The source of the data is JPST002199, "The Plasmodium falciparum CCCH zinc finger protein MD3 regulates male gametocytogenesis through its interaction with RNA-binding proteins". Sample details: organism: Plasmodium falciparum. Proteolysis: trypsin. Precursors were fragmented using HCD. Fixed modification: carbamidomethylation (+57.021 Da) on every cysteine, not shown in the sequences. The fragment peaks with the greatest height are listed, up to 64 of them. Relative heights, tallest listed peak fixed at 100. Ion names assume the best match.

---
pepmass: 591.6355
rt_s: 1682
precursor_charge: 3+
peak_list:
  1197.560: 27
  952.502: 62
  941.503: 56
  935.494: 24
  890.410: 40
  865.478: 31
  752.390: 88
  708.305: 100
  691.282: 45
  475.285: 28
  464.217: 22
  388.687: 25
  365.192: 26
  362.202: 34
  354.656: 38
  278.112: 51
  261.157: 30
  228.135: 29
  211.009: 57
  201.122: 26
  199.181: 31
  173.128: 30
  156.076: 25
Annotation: 261.157 -> y2, 362.202 -> y3, 475.285 -> y4, 752.390 -> y6, 865.478 -> y7, 952.502 -> y8, 228.135 -> b2, 365.192 -> b3, 708.305 -> b6, 354.656 -> b6++, 935.494 -> y8-NH3, 691.282 -> b6-NH3, 890.410 -> b8-H2O, 173.128 -> internal IS-CO, 201.122 -> internal IS, 278.112 -> internal YN
Shortlist:
1. INHNNDISIYNITNK (0.99)
Mods: none
Chemical formula: C76H121N23O26
Monoisotopic mass: 1771.8853 Da
Error: -0.4 ppm
Explained intensity: 74%
Cleavages seen: 9 of 14
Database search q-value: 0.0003
Neutral mass: 1771.885 Da